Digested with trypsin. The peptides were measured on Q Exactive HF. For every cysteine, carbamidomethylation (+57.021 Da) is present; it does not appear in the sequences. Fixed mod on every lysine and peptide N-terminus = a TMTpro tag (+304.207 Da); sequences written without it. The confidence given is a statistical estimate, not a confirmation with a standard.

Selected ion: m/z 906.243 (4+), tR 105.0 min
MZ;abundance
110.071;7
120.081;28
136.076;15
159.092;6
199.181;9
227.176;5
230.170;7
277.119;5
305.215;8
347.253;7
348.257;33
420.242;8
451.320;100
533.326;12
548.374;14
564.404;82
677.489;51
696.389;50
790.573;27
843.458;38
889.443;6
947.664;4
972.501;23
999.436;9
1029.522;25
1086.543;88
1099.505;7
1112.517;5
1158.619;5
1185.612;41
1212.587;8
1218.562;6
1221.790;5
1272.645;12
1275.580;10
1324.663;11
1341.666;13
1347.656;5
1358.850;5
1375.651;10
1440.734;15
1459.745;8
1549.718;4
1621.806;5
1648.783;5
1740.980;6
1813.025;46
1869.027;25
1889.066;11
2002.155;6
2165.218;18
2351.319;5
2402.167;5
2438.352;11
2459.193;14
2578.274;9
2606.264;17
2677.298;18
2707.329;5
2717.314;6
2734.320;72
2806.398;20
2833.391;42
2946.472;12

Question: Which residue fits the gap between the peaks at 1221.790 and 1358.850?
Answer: The interval measures 137.060 and matches histidine (H), residue mass 137.059.

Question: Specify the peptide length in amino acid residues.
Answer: The peptide is 27 residues long.

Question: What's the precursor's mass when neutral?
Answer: Neutral mass: 3620.943 Da; formula: (m/z − 1.00728) × 4.

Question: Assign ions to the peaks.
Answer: 451.320 is y1, 564.404 is y2, 677.489 is y3, 790.573 is y4, 1221.790 is y9, 1358.850 is y10, 420.242 is b1, 533.326 is b2, 696.389 is b3, 843.458 is b4, 972.501 is b5, 1029.522 is b6, 1086.543 is b7, 1185.612 is b8, 1272.645 is b9, 1621.806 is b12, 1341.666 is b10-H2O, 1440.734 is b11-H2O, 199.181 is internal-IL-CO, 227.176 is internal-IL, 277.119 is internal-FE, 110.071 is Imm-H, 120.081 is Imm-F, 136.076 is Imm-Y, 159.092 is Imm-W, 305.215 is intact tag

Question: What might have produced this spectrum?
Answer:
  DLYFEGGVSSVYLWDLDHGFAGVILIK, 0.99

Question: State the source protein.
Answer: F-actin-capping protein subunit beta (Capzb, Q5XI32), residues 109 to 135.

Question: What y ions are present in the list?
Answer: y1, y2, y3, y4, y9 and y10.

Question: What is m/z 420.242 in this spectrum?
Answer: mz=420.242; ion=b1; description=the first residue (D), charge 1+

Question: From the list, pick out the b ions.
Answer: b1, b2, b3, b4, b5, b6, b7, b8, b9 and b12.